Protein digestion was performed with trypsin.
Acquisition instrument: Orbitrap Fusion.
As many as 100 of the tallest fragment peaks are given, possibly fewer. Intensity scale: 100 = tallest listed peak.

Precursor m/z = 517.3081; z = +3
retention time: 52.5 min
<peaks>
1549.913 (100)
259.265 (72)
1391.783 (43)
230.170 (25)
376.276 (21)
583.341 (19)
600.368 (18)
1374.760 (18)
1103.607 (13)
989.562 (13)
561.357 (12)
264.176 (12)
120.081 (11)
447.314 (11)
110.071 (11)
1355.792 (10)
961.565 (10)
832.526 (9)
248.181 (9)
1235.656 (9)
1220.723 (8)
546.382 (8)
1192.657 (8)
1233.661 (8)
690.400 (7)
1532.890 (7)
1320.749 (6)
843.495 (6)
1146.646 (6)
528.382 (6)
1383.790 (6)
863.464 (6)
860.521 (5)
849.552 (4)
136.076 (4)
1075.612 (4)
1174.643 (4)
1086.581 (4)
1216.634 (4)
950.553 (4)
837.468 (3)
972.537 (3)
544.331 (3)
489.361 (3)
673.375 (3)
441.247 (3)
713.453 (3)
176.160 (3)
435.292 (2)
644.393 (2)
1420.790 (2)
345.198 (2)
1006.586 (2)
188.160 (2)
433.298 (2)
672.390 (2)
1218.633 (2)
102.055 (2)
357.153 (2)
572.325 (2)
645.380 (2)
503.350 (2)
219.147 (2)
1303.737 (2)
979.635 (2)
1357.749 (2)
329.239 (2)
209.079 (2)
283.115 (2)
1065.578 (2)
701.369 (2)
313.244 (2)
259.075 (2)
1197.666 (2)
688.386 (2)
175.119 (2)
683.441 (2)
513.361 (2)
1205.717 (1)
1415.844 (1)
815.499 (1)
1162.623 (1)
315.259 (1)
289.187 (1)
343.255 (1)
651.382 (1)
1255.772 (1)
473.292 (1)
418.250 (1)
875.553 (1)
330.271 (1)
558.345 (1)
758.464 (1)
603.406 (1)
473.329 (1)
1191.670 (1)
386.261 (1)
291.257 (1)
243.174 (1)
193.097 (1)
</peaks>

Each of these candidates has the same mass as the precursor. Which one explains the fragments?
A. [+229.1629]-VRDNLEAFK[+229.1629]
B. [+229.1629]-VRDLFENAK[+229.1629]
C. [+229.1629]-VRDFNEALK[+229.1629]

Answer B: [+229.1629]-VRDLFENAK[+229.1629]. Matched b and y fragment ions: 7 for A, 15 for B and 8 for C.

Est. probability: 99%
Peak annotations: y1+ +K[+229.1629] at 376.276; y2+ +A at 447.314; y3+ +N at 561.357; y4+ +E at 690.400; y5+ +F at 837.468; y6+ +L at 950.553; y7+ +D at 1065.578; b1+ +[+229.1629]-V at 329.239; b2++ +R at 243.174; b3+ +D at 600.368; b4+ +L at 713.453; b5+ +F at 860.521; b6+ +E at 989.562; b7+ +N at 1103.607; b8+ +A at 1174.643; y3-NH3+ at 544.331; y4-H2O+ at 672.390; y4-NH3+ at 673.375; b3-NH3+ at 583.341; b5-NH3+ at 843.495; b6-NH3+ at 972.537; b7-NH3+ at 1086.581; a5+ at 832.526; a6+ at 961.565; a7+ at 1075.612; a8+ at 1146.646; p+ at 1549.913; imm(E) at 102.055; imm(F) at 120.081; intact tag at 230.170